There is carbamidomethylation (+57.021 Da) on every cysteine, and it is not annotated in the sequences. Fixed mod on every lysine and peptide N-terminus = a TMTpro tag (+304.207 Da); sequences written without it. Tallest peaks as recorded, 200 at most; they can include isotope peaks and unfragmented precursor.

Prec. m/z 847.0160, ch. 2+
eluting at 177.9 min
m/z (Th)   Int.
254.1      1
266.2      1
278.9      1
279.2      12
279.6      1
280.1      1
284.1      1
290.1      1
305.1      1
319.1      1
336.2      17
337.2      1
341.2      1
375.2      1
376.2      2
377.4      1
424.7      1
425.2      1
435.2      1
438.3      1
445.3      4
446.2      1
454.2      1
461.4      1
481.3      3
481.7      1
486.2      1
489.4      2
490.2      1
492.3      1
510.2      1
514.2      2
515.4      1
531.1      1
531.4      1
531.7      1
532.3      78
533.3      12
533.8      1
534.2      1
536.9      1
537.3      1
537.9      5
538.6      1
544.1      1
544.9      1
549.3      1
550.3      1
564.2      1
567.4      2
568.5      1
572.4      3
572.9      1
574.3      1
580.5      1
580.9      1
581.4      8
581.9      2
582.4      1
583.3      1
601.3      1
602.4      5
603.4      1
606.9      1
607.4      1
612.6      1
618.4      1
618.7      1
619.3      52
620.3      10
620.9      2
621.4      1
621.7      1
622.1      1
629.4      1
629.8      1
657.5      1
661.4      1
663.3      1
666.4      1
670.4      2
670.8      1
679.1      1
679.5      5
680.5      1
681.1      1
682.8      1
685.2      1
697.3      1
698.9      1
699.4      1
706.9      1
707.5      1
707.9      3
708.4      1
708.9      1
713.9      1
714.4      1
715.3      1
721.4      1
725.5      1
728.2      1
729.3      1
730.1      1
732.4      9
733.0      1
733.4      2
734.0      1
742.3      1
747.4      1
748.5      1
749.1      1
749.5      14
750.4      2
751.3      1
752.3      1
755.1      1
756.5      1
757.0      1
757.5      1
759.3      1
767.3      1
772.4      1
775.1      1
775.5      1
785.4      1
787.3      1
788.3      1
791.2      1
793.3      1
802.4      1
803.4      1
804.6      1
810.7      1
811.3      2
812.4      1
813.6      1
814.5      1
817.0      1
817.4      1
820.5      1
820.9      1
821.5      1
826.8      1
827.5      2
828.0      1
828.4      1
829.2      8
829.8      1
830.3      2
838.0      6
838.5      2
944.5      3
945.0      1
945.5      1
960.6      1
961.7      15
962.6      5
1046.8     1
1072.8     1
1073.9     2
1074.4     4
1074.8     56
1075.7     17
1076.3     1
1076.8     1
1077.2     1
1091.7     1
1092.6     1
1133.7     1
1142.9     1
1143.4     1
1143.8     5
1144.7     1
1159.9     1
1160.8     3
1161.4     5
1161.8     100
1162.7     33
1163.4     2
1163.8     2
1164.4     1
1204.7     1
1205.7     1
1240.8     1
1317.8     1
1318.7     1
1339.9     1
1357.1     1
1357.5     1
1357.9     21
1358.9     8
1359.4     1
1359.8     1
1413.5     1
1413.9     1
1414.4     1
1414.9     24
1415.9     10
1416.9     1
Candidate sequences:
1. ALLFVLLSPVGPY - confident
Molecular formula: C78[13C]7H134N14[15N]2O19
Calculated mass: 1692.0187 Da
Precursor mass error: -0.7 ppm
Explained intensity: 77%
Backbone bonds with an ion: 7 of 12
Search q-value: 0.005
Protein: Branched-chain-amino-acid aminotransferase, cytosolic (BCAT1, P54687)
Location: 181-193
Organism: Homo sapiens
Neutral mass: 1692.017 Da
Peptide ends: one end was not made by the enzyme
Order not fixed by the main ion series: A1-L3, V5-L6, P9-V10, P12-Y13
Assigned peaks:
- 279.2: y2
- 336.2: y3
- 532.3: y5
- 619.3: y6
- 732.4: y7
- 944.5: y9
- 602.4: b3
- 749.5: b4
- 961.7: b6
- 1074.8: b7
- 1161.8: b8
- 1357.9: b10
- 1414.9: b11
- 1143.8: b8-18
- 838.0: parent-18(2+)
- 533.3: y5 13C
- 603.4: b3 13C
- 620.3: y6 13C
- 750.4: b4 13C
- 962.6: b6 13C
- 1075.7: b7 13C
- 1144.7: b8-18 13C
- 1162.7: b8 13C
- 1358.9: b10 13C
- 1415.9: b11 13C

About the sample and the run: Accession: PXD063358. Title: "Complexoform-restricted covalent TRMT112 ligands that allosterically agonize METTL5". The sample under study is from Homo sapiens. Sample conditions: strain: Ramos; material: cells; extract: streptavidin enrichment of probe-labelled proteins (protein-directed ABPP); method: TMT multiplex, MS3, Orbitrap; multiplexed conditions: DMSO or competitors FWG-1A, FWG-1B, FWG-2A, FWG-2B (50 µM, 3 h) followed by alkyne probes FWG-3A, FWG-3B, FWG-4A, FWG-4B (10 µM, 1 h); fraction: 04. Proteins were digested with trypsin. Frag. method: CID. Fragment m/z values are accurate only to about 0.5.